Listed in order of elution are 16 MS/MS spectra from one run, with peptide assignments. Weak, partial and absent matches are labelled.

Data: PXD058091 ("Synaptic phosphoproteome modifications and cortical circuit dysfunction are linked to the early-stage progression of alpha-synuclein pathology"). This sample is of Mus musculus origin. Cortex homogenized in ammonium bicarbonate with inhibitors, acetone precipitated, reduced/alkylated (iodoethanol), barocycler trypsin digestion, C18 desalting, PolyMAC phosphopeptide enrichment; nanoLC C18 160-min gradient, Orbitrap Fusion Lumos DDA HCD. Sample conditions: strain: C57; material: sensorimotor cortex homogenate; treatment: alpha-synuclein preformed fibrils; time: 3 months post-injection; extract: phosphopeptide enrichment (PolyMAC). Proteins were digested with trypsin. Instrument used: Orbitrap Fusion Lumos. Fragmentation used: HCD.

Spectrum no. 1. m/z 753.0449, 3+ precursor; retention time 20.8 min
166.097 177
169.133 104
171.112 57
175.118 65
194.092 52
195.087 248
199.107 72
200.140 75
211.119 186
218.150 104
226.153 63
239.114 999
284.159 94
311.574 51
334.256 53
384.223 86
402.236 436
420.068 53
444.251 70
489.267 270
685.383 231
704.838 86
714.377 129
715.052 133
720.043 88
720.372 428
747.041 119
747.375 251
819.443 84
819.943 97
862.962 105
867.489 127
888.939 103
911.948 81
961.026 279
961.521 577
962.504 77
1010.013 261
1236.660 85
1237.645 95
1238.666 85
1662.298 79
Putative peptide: HTPVSPSSKNEKLS[+79.9663]PVSPSAK
Est. probability: 90%
Could also be: none found
Protein match: Ankyrin-2 (Ank2, Q8C8R3)
Residues whose order the peaks leave open: H1-T2, P3-V4, S5-S14, P15-V16, P18-S19, A20-K21
Assigned peaks: internal-TP-CO 171.11, internal-TP 199.11, y2-H2O 200.14, a2 211.12, y2 218.15, b2 239.11, internal-PVS 284.16, y4-H2O 384.22, y4 402.24, y5 489.27, y7 685.38, p-H2O+++ 747.04, p-NH3+++ 747.38, y16-H3PO4++ 819.44, y16-H3PO4++ isotope 819.94, y17-H3PO4++ 862.96, y9-H3PO4 867.49, y17++ 911.95, y19-H3PO4++ 961.03, y19-H3PO4++ isotope 961.52, y19++ 1010.01, y12-H3PO4 1238.67

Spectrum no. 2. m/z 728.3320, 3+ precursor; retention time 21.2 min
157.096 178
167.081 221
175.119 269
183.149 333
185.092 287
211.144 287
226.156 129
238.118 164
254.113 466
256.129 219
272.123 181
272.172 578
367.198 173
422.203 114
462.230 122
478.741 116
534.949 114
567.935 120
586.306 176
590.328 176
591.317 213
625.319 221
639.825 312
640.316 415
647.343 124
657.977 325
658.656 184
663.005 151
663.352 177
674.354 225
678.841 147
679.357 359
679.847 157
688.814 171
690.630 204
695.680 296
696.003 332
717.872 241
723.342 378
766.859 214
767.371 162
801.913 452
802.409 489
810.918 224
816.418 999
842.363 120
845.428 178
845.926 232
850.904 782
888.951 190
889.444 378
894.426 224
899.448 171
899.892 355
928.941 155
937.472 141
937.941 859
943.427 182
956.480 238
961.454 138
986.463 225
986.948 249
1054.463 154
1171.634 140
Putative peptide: LPSSPASPS[+79.9663]PKGT[+79.9663]PEKASER
Est. probability: 98%
Could also be: none found
Protein match: Band 4.1-like protein 1 (Epb41l1, Q9Z2H5)
Residues whose order the peaks leave open: L1-P2, P5-S9, P10-K11, G12-T13, P14-E15, A17-E19
Assigned peaks: internal-PS-CO 157.10, internal-PS-H2O 167.08, y1 175.12, a2 183.15, internal-PS 185.09, b2 211.14, internal-PK 226.16, internal-SPA-H2O 238.12, internal-PSS-H2O 254.11, internal-SPA 256.13, internal-PSS 272.12, b4-H2O 367.20, y4 462.23, y9-H3PO4++ 478.74, y5 590.33, y11-H3PO4++ 591.32, y11++ 640.32, p-H3PO4+++ 695.68, y13-H3PO4++ 723.34, y14-H3PO4++ 766.86, y7 816.42, y15-H2O++ 842.36, y16-H3PO4++ 850.90, y17-H3PO4++ 894.43, y8-H3PO4 899.45, y16++ 899.89, y18-H3PO4++ 937.94, y9-H3PO4 956.48, y19-H3PO4++ 986.46, y9 1054.46

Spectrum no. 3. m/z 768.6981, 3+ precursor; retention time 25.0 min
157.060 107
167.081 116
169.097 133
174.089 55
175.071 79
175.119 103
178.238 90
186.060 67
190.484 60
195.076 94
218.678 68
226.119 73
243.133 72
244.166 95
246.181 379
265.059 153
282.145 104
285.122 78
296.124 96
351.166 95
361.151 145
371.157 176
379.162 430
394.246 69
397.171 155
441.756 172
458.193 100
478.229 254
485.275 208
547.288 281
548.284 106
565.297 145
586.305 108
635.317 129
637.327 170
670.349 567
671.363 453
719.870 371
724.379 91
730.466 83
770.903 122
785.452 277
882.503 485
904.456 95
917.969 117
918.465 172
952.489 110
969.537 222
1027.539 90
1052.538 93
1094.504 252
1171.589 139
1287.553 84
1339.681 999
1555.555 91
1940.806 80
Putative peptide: SSQPS[+79.9663]PTTVPASDSPPAKQDVK
Est. probability: 85%
Could also be: none found
Protein match: MAP7 domain-containing protein 1 (Map7d1, A2AJI0)
Residues whose order the peaks leave open: Q3-T8, P10-A11, S12-D13, P16-D20, V21-K22
Assigned peaks: b2-H2O 157.06, internal-PA 169.10, b2 175.07, internal-QP 226.12, y2 246.18, internal-PS[+79.9663] 265.06, internal-SPP 282.15, b3-H2O 285.12, internal-PASD 371.16, internal-PPAK 394.25, internal-DSPP 397.17, y8++ 441.76, y9++ 485.28, y11++ 586.31, internal-PPAKQD 637.33, y13++ 670.35, y6-NH3 671.36, y14++ 719.87, y7 785.45, y8 882.50, y19-H3PO4++ 952.49, y9 969.54, y11 1171.59, y13 1339.68

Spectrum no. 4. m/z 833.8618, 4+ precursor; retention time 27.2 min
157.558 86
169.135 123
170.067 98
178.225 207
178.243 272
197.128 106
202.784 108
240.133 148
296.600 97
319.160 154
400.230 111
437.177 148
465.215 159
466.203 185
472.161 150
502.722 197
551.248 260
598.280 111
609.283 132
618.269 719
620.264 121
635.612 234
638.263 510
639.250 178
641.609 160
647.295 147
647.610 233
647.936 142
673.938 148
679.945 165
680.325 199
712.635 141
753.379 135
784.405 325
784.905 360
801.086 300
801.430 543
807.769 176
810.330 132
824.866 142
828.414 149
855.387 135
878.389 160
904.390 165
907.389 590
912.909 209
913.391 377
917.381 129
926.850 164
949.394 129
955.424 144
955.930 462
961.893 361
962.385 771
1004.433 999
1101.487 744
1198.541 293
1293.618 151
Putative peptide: QQS[+79.9663]QPTKESS[+79.9663]PPREEAPPPPPPTEDSC[+57.0215]AK
Est. probability: 30%
Could also be: QQSQPTKES[+79.9663]S[+79.9663]PPREEAPPPPPPTEDSC[+57.0215]AK (confidence 25%); QQSQPT[+79.9663]KESS[+79.9663]PPREEAPPPPPPTEDSC[+57.0215]AK (confidence 15%); QQS[+79.9663]QPTKES[+79.9663]SPPREEAPPPPPPTEDSC[+57.0215]AK (confidence 5%)
Assigned peaks under the best match: y4 465.22, y9++ 502.72, y10++ 551.25, b16+++ 647.61, b17+++ 679.95, y7 810.33, b7 878.39, y8 907.39, b15-NH3++ 926.85, b16-H2O++ 961.89, b16-NH3++ 962.39, y9 1004.43, y10 1101.49, y11 1198.54, y24-H3PO4++ 1293.62

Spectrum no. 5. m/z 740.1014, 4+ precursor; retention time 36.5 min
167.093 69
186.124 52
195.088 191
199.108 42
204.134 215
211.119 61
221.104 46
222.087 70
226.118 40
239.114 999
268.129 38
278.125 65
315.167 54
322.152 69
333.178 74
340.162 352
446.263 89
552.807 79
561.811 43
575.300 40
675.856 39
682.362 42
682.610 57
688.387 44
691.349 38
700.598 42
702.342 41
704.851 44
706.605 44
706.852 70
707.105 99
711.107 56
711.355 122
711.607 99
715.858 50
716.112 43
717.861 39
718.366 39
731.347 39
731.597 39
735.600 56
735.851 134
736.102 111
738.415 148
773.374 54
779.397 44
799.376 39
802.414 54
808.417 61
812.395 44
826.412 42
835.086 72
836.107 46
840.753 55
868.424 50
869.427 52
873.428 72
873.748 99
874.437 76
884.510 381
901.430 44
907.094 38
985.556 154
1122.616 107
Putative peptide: THTPS[+79.9663]PTSPKSNS[+79.9663]PQKHTPVLELEGK
Est. probability: 25%
Could also be: THTPSPTS[+79.9663]PKSNS[+79.9663]PQKHTPVLELEGK (confidence 25%); THTPS[+79.9663]PTS[+79.9663]PKSNSPQKHTPVLELEGK (confidence 15%); THTPSPTSPKS[+79.9663]NS[+79.9663]PQKHTPVLELEGK (confidence 5%)
Assigned peaks under the best match: y3++ 167.09, y2-H2O 186.12, internal-TP 199.11, y2 204.13, a2 211.12, b2-H2O 221.10, internal-PQ 226.12, b2 239.11, y3-H2O 315.17, b3-H2O 322.15, y3 333.18, b3 340.16, y4 446.26, y10-H2O++ 552.81, y10++ 561.81, y5 575.30, y6 688.39, p-H2O++++ 735.60, p-NH3++++ 735.85, p-NH3++++ isotope 736.10, y13++ 738.42, y8 884.51, y24+++ 907.09, y9 985.56, y10 1122.62

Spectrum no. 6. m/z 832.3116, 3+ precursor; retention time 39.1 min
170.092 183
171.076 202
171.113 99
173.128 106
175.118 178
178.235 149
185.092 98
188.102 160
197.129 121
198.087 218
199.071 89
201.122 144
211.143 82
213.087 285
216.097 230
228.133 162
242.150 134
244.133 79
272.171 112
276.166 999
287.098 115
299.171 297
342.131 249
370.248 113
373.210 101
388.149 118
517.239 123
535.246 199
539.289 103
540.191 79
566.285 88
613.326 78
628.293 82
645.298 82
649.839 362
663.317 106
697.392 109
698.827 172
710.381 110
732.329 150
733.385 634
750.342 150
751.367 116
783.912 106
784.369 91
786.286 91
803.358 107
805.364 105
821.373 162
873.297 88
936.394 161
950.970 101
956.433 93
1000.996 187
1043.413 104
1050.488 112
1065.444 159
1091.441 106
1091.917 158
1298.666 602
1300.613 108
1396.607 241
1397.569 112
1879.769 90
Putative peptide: QSPDEFC[+57.0215]HS[+79.9663]DFEDASQGSDTR
Est. probability: 90%
Could also be: none found
Protein match: BTB/POZ domain-containing protein KCTD16 (Kctd16, Q5DTY9)
Residues whose order the peaks leave open: Q1-S2, P3-F11, S15-Q16, G17-D19
Assigned peaks: y1 175.12, a2 188.10, b2-H2O 198.09, b2-NH3 199.07, b2 216.10, y2 276.17, internal-PDE 342.13, internal-QGSD 388.15, y5-H2O 517.24, y5 535.25, b5-NH3 540.19, y6-H2O 645.30, y7-H2O 732.33, y7 750.34, internal-PDEFC[+57.0215]H 786.29, y8-H2O 803.36, y8 821.37, b14++ 873.30, y9 936.39, y10 1065.44

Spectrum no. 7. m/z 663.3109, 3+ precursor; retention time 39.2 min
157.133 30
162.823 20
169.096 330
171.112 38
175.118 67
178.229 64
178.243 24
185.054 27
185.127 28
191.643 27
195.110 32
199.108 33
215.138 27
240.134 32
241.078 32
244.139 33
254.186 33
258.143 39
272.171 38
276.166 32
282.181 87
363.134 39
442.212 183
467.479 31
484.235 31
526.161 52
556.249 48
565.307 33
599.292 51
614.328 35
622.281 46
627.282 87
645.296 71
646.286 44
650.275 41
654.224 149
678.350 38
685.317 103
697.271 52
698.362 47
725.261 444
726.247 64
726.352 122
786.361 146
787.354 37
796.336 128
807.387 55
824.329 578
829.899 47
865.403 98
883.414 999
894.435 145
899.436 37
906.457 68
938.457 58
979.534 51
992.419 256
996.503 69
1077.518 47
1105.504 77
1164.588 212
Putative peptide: RSS[+79.9663]DQAVPAIPTSNSYSK
Est. probability: 75%
Could also be: RS[+79.9663]SDQAVPAIPTSNSYSK (confidence 20%)
Protein match: Serine/threonine-protein kinase MARK2 (Mark2, Q05512)
Assigned peaks under the best match: internal-AI-CO 157.13, internal-PA 169.10, internal-AV 171.11, internal-AI 185.13, y3++ 199.11, b2 244.14, internal-PAI 282.18, b6++ 363.13, y8++ 442.21, y4 484.24, b4 526.16, b5-H3PO4 556.25, b6-H3PO4 627.28, internal-PTSNSY 650.28, b5 654.22, y6 685.32, a6 697.27, b6 725.26, b7-H3PO4 726.35, y7 786.36, b15-H2O++ 787.35, a7 796.34, b7 824.33, y8-H2O 865.40, y8 883.41, b9-H3PO4 894.44, b9 992.42, y9 996.50, b10 1105.50, y11 1164.59

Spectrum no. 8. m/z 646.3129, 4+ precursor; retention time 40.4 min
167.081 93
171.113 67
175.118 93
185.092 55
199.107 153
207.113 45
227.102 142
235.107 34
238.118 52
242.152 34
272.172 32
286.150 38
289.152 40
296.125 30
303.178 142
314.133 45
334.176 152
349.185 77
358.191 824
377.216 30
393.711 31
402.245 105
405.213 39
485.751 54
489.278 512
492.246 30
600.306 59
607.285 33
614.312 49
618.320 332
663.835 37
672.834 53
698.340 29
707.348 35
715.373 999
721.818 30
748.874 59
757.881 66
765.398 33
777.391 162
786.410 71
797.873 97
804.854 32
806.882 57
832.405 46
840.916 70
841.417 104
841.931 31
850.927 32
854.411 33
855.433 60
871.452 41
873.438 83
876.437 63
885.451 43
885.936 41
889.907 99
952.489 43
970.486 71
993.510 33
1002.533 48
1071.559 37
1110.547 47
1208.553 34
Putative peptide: GIYASERPKSLGDAS[+79.9663]PSAPESVGAR
Est. probability: 80%
Could also be: GIYASERPKS[+79.9663]LGDASPSAPESVGAR (confidence 15%)
Protein match: Dapper homolog 3 (Dact3, Q0PHV7)
Assigned peaks under the best match: internal-PS-H2O 167.08, b2 171.11, y1 175.12, internal-PS 185.09, internal-PE-CO 199.11, internal-YA-CO 207.11, internal-PE 227.10, internal-YA 235.11, y3-NH3 286.15, internal-PES-H2O 296.13, y3 303.18, internal-PES 314.13, b3 334.18, y7-H2O++ 349.19, y7++ 358.19, a4 377.22, y8++ 393.71, y4 402.25, b4 405.21, y10++ 485.75, y5 489.28, b5 492.25, y6-H2O 600.31, y6 618.32, y7-NH3 698.34, y7 715.37, b15-H3PO4++ 757.88, b7 777.39, y8 786.41, b15-H2O++ 797.87, y9-H2O 855.43, y9 873.44, b18-H3PO4++ 885.45, b17-H2O++ 889.91, y10-H2O 952.49, y10 970.49, b9 1002.53, b10-H2O 1071.56, y12-H3PO4 1110.55

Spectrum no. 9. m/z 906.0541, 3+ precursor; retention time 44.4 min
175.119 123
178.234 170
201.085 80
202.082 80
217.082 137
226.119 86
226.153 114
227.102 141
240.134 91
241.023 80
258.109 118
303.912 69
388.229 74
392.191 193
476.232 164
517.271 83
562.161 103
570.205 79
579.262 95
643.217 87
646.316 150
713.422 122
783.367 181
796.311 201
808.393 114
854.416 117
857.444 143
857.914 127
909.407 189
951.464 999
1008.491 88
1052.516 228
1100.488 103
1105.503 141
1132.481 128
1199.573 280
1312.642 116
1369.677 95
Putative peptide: NSS[+79.9663]PRS[+79.9663]PTNSSEIFTPAHEENVR
Est. probability: 60%
Could also be: NSS[+79.9663]PRSPT[+79.9663]NSSEIFTPAHEENVR (confidence 5%); NSSPRS[+79.9663]PT[+79.9663]NSSEIFTPAHEENVR (confidence 5%); NSS[+79.9663]PRSPTNSS[+79.9663]EIFTPAHEENVR (confidence 5%)
Assigned peaks under the best match: y1 175.12, b2 202.08, internal-SE 217.08, y3 388.23, y6++ 392.19, y8++ 476.23, y4 517.27, y5 646.32, y6 783.37, y14++ 808.39, y7 854.42, y8 951.46, y9 1052.52, y10 1199.57, y11 1312.64

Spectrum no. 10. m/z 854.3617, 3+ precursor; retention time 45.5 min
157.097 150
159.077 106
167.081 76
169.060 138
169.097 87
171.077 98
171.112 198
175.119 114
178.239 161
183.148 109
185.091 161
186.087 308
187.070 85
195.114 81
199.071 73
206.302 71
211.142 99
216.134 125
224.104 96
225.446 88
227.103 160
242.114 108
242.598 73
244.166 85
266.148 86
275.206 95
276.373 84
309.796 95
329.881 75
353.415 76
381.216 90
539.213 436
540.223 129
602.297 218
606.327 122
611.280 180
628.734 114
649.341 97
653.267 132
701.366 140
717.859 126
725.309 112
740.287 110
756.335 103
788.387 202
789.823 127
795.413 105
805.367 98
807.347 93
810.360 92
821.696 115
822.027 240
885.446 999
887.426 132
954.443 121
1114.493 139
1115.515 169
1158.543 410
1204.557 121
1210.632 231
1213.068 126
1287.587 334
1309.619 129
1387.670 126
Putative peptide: AT[+79.9663]PEAS[+79.9663]GSGEKVEGSEPSVTYYR
Est. probability: 50%
Could also be: AT[+79.9663]PEASGS[+79.9663]GEKVEGSEPSVTYYR (confidence 25%); ATPEAS[+79.9663]GS[+79.9663]GEKVEGSEPSVTYYR (confidence 15%)
Protein match: Cytochrome b5 type B (Cyb5b, Q9CQX2)
Assigned peaks under the best match: y1 175.12, b11-H3PO4++ 539.21, y4 602.30, b12-H2O++ 628.73, b13-H3PO4++ 653.27, y5 701.37, y6 788.39, b16-H3PO4++ 789.82, p-H3PO4+++ 821.70, p-H3PO4+++ isotope 822.03, y7 885.45, y10 1158.54, y11 1287.59

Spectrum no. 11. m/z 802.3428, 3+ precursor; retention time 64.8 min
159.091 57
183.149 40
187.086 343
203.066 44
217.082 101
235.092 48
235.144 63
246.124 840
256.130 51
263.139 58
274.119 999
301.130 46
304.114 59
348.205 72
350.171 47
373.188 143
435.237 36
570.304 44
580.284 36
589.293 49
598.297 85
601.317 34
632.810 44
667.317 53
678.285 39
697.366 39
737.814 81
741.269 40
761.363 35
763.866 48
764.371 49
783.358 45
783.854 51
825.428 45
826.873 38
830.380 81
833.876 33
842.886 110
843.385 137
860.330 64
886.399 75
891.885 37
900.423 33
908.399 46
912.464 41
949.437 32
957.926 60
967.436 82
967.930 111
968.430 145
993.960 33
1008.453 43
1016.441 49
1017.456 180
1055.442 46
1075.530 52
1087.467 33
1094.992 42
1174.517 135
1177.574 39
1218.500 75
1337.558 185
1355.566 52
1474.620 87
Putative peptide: SWVYSPLHYSARPAS[+79.9663]DGESDT
Est. probability: 80%
Could also be: SWVYSPLHYS[+79.9663]ARPASDGESDT (confidence 10%); SWVYSPLHYSARPASDGES[+79.9663]DT (confidence 5%)
Protein match: Phosphatidylinositol 4-phosphate 5-kinase type-1 gamma (Pip5k1c, O70161)
Assigned peaks under the best match: imm W 159.09, internal-SD 203.07, y2-H2O 217.08, y2 235.09, internal-VY-CO 235.14, a2 246.12, internal-VY 263.14, b2 274.12, internal-HY 301.13, y3-H2O 304.11, internal-PLH 348.21, internal-VYS 350.17, b3 373.19, internal-SPLH 435.24, internal-PLHYS 598.30, y18+++ 678.29, y14-H3PO4++ 737.81, b13-H2O++ 763.87, b13-NH3++ 764.37, y16-H3PO4++ 842.89, y16-H3PO4++ isotope 843.39, y9-H3PO4 860.33, y17-H3PO4++ 886.40, y16++ 891.89, b16-H3PO4++ 900.42, y18-H3PO4++ 967.93, y18-H3PO4++ isotope 968.43, y10-H3PO4 1016.44, y19-H3PO4++ 1017.46, y11-H3PO4 1087.47, y12-H3PO4 1174.52, y13-H3PO4 1337.56, y14-H3PO4 1474.62

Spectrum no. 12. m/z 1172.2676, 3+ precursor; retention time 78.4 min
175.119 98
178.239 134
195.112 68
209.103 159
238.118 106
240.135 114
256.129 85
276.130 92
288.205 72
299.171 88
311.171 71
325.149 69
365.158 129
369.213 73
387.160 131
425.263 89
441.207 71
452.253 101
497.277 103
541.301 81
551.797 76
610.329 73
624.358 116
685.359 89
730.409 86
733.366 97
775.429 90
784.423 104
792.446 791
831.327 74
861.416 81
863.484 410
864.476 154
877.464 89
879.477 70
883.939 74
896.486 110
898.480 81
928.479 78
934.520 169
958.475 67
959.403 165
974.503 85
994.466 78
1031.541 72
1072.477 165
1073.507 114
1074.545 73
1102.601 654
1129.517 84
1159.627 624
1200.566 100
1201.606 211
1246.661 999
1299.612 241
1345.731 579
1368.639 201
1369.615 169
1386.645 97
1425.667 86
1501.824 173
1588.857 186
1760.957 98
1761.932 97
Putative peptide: AHSS[+79.9663]PASLQLGAVSPGTLTASGVVSGPAAAPAAQHLR
Est. probability: 70%
Could also be: AHS[+79.9663]SPASLQLGAVSPGTLTASGVVSGPAAAPAAQHLR (confidence 20%); AHSSPAS[+79.9663]LQLGAVSPGTLTASGVVSGPAAAPAAQHLR (confidence 5%)
Protein match: Transcriptional coactivator YAP1 (Yap1, P46938)
Assigned peaks under the best match: y1 175.12, b2 209.10, internal-PAS-H2O 238.12, internal-PAA 240.14, internal-PAS 256.13, y2 288.21, internal-QLG 299.17, internal-PAAA 311.17, b4-H3PO4 365.16, internal-PASL 369.21, y3 425.26, internal-PGTLTA 541.30, y5 624.36, b8-H3PO4 733.37, y7-NH3 775.43, y7 792.45, b9-H3PO4 861.42, y8 863.48, y9 934.52, b9 959.40, b10-H3PO4 974.50, b11-H3PO4 1031.54, b10 1072.48, y11 1102.60, b11 1129.52, y12 1159.63, y13 1246.66, b13 1299.61, y14 1345.73, b14-H2O 1368.64, b14-NH3 1369.62, b14 1386.65, y16 1501.82, y17 1588.86, y19 1760.96

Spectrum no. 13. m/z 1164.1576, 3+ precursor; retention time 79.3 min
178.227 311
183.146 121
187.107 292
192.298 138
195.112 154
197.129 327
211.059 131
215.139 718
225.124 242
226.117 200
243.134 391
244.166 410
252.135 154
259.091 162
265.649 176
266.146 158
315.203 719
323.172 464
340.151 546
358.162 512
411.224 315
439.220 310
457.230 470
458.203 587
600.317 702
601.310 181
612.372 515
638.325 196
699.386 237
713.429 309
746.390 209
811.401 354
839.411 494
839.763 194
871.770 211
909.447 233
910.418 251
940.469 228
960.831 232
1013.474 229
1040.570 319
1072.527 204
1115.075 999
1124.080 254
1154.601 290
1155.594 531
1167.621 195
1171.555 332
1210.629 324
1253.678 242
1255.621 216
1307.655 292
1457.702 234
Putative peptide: GREDPGQVSSFFNSEEAES[+79.9663]GEDEDIVGPMPAK
Est. probability: 25%
Could also be: GREDPGQVSSFFNS[+79.9663]EEAESGEDEDIVGPMPAK (confidence 20%); GREDPGQVSS[+79.9663]FFNSEEAESGEDEDIVGPMPAK (confidence 5%); GREDPGQVS[+79.9663]SFFNSEEAESGEDEDIVGPMPAK (confidence 5%)
Assigned peaks under the best match: y3 315.20, b4 458.20, y6 600.32, y7 699.39, a8 811.40, b8 839.41, b10 1013.47, y11 1171.56

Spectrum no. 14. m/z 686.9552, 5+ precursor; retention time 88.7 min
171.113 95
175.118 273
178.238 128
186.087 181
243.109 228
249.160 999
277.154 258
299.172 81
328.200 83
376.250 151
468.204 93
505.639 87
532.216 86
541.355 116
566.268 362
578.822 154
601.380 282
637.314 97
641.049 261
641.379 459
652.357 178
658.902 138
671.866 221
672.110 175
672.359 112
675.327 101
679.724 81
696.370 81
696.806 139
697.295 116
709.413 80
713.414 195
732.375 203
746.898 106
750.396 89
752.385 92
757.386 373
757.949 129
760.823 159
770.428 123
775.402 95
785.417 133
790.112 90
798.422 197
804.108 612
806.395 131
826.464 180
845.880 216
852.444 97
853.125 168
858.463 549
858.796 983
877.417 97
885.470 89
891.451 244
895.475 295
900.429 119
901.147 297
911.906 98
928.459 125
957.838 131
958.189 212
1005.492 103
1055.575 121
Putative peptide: YLGQGLQYGS[+79.9663]FTDLRHPTDLLSHPLPLRR
Est. probability: 35%
Could also be: YLGQGLQY[+79.9663]GSFTDLRHPTDLLSHPLPLRR (confidence 35%); YLGQGLQYGSFT[+79.9663]DLRHPTDLLSHPLPLRR (confidence 20%)
Protein match: Protein bassoon (Bsn, O88737)
Assigned peaks under the best match: y1 175.12, internal-GQG 243.11, a2 249.16, b2 277.15, internal-LGQ 299.17, y6++ 376.25, y13+++ 505.64, y4 541.36, y10++ 601.38, y16+++ 641.05, y16+++ isotope 641.38, y11++ 658.90, y12++ 709.41, y13++ 757.95, y14++ 826.46

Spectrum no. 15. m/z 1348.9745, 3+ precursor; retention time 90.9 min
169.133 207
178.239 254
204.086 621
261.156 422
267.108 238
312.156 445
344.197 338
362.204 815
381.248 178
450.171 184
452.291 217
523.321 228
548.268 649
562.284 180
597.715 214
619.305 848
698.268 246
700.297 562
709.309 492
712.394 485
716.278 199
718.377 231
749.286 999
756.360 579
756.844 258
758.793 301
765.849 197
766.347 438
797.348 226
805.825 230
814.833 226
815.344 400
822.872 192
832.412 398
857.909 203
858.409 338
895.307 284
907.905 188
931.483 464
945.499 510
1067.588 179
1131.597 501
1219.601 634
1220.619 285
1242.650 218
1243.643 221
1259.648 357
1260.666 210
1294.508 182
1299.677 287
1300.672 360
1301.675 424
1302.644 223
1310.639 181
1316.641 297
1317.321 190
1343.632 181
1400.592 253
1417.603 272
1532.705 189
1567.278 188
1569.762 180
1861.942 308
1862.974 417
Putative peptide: EHS[+79.9663]NEHVTESVADLLALEEPVDYKQSVLNVAGETGGK
Est. probability: 80%
Could also be: EHSNEHVTES[+79.9663]VADLLALEEPVDYKQSVLNVAGETGGK (confidence 5%)
Protein match: Sodium-dependent neutral amino acid transporter SLC6A17 (Slc6a17, Q8BJI1)
Assigned peaks under the best match: y3 261.16, b2 267.11, internal-PVD 312.16, y4-H2O 344.20, y4 362.20, b4-H3PO4 450.17, y6 548.27, y7 619.31, b13-H3PO4++ 709.31, b6-H3PO4 716.28, y8 718.38, b13-H2O++ 749.29, b14-H3PO4++ 765.85, b14-H2O++ 805.83, b14++ 814.83, b7-H3PO4 815.34, y9 832.41, b16-H3PO4++ 857.91, b16-H3PO4++ isotope 858.41, b7-H2O 895.31, y18++ 931.48, y10 945.50, y12 1131.60, y13 1259.65, b13-H3PO4 1417.60, y18 1861.94

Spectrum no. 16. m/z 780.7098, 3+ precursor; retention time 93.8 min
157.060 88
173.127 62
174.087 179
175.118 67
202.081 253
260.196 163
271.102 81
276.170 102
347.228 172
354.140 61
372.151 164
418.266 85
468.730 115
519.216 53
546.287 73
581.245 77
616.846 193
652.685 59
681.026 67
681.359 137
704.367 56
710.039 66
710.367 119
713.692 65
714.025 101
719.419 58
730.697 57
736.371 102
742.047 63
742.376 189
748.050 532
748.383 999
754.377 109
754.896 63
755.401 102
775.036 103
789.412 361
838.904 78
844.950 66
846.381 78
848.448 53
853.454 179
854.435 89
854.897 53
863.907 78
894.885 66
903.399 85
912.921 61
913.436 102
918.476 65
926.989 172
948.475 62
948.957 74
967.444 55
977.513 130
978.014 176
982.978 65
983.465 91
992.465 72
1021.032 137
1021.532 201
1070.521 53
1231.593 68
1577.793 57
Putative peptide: NSSTFKS[+79.9663]FEERVETTVASLK
Est. probability: 99%
Could also be: none found
Protein match: Tumor protein D53 (Tpd52l1, O54818)
Residues whose order the peaks leave open: N1-S2, S3-S7, E10-E13, T14-V16, L19-K20
Assigned peaks: a2 174.09, b2 202.08, y2 260.20, b3-H2O 271.10, internal-FK 276.17, y3 347.23, b4-H2O 372.15, y4 418.27, b5-H2O 519.22, y11++ 616.85, y12++ 681.36, y7 719.42, p-H3PO4+++ 748.05, p-H3PO4+++ isotope 748.38, y13++ 754.90, y13++ isotope 755.40, p-NH3+++ 775.04, y14-H3PO4++ 789.41, y15-H3PO4++ 853.45, b15-H2O++ 903.40, y16-H3PO4++ 926.99, y17-H3PO4++ 977.51, y17-H3PO4++ isotope 978.01, y18-H3PO4++ 1021.03, y18-H3PO4++ isotope 1021.53, y14-H3PO4 1577.79